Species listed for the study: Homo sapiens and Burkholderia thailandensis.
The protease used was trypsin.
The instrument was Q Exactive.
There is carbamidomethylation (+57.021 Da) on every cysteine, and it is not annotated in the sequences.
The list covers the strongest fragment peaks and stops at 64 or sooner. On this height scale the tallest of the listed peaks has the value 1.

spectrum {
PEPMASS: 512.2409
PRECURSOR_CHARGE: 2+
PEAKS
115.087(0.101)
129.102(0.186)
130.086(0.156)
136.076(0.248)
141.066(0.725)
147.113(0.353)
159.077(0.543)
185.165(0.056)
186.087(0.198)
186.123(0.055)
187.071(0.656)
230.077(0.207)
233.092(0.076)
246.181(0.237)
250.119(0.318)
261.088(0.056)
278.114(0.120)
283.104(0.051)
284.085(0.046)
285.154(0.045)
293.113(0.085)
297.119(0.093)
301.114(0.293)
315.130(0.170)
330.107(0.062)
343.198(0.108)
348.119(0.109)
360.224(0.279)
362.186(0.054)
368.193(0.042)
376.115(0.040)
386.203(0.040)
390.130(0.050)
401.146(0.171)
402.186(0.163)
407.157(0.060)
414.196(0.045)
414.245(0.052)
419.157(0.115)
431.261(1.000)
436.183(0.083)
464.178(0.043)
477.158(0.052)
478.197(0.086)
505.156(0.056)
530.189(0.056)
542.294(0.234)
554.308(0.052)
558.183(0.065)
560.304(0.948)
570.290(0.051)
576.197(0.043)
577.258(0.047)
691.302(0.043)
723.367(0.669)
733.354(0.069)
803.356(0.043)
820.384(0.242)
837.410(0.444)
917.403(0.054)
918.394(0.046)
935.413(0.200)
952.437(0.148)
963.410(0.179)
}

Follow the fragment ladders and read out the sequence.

Charge 2+ and m/z 512.2409 put the neutral mass of the precursor at 1022.467 Da.

We read the y series from the C-terminus, starting from water plus a proton (19.018):
y1 147.113: +128.095 = K
y2 246.181: +99.068 = V
y3 360.224: +114.043 = N
y4 431.261: +71.037 = A
y5 560.304: +129.043 = E
y6 723.367: +163.063 = Y
y7 837.410: +114.043 = N
y8 952.437: +115.027 = D
Subtracting the last y ion from MH+: 71.04 = A

b series, read from the N-terminus, beginning at a proton (1.007):
b? 187.071: +186.064 = possibly W, or A + D, or E + G (order not shown)
b? 301.114: +114.043 = N
b? 464.178: +163.064 = Y

The peptide matched here is ADNYEANVK; its mass is calculated as 1022.467 Da.

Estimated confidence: 99%
Labelled peaks:
129.102: y1-H2O
130.086: y1-NH3
136.076: Y immonium
147.113: y1
159.077: a2
186.087: int AN
187.071: b2
230.077: int DN
246.181: y2
250.119: int NY-CO
278.114: int NY
283.104: b3-H2O
284.085: b3-NH3
285.154: int ANV
293.113: int YE
297.119: int EAN-H2O
301.114: b3
315.130: int EAN
343.198: y3-NH3
360.224: y3
362.186: y6 2+
407.157: int NYE
414.196: int EANV
431.261: y4
436.183: a4
464.178: b4
542.294: y5-H2O
560.304: y5
576.197: b5-NH3
723.367: y6
820.384: y7-NH3
837.410: y7
935.413: y8-NH3
952.437: y8